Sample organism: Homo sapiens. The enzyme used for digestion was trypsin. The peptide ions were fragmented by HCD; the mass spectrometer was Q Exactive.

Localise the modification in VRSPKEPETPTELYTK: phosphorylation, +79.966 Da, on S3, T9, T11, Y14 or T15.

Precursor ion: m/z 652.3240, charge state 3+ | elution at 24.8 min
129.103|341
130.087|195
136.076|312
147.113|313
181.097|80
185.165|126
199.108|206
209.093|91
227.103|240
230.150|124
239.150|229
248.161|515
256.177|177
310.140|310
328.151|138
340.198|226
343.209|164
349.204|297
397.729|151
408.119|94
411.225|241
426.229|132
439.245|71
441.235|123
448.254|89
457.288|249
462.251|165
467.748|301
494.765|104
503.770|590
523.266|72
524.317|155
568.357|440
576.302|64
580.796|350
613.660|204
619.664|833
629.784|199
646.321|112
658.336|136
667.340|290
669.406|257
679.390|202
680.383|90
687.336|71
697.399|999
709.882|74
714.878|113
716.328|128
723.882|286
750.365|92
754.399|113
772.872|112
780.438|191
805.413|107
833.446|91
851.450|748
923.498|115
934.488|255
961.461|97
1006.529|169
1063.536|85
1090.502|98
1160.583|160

Localized to T9: VRSPKEPET[+79.9663]PTELYTK. The observation of y7++ at 426.229, y6 at 754.399 and y7 at 851.450 is consistent with T9 and inconsistent with T11. The site that agrees with y3 at 411.225, y7++ at 426.229 and y7 at 851.450 is T9 and not Y14. ion(s): b6++ at 349.204, b5 at 568.357 and b6 at 697.399 | fits: T9 | does not fit: S3.

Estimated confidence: high
Peak labels: 147.113 y1 | 248.161 y2 | 411.225 y3 | 754.399 y6 | 851.450 y7 | 426.229 y7++ | 629.784 y10++ | 256.177 b2 | 343.209 b3 | 568.357 b5 | 697.399 b6 | 349.204 b6++ | 397.729 b7++ | 923.498 b8 | 462.251 b8++ | 716.328 b12++ | 772.872 b13++ | 129.103 y1-H2O | 130.087 y1-NH3 | 230.150 y2-H2O | 833.446 y7-H2O | 934.488 y8-H3PO4 | 467.748 y8-H3PO4++ | 1063.536 y9-H3PO4 | 1160.583 y10-H3PO4 | 580.796 y10-H3PO4++ | 239.150 b2-NH3 | 679.390 b6-H2O | 340.198 b6-H2O++ | 1006.529 b9-H3PO4 | 503.770 b9-H3PO4++ | 667.340 b12-H3PO4++ | 723.882 b13-H3PO4++ | 805.413 b14-H3PO4++ | 669.406 a6 | 619.664 parent-H3PO4+++ | 646.321 parent-H2O+++ | 181.097 internal PT-H2O | 199.108 internal PT | 209.093 internal EP-H2O | 227.103 internal EP | 310.140 internal PTE-H2O | 328.151 internal PTE | 408.119 internal PET[+79.9663] | 441.235 internal PTEL | 136.076 immonium Y